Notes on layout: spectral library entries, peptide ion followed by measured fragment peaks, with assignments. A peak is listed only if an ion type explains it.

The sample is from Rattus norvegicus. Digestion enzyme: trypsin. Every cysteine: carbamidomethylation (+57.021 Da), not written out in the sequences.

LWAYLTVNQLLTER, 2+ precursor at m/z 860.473
101.071 [155] = Q immonium
136.076 [423] = Y immonium
159.091 [970] = W immonium
175.119 [607] = y(1)
186.123 [469] = VN-CO internal
207.113 [178] = AY-CO internal
214.118 [290] = VN internal
235.107 [194] = AY internal
243.108 [190] = NQ internal
258.123 [263] = WA internal
272.175 [607] = a(2)
300.170 [999] = b(2)
348.191 [134] = AYL internal
371.207 [468] = b(3)
405.208 [140] = y(3)
518.292 [133] = y(4)
631.376 [157] = y(5)
873.477 [358] = y(7)
972.542 [295] = y(8)
1073.593 [737] = y(9)
1186.674 [408] = y(10)
1349.742 [384] = y(11)
1420.775 [442] = y(12)
Posterior probability: 99%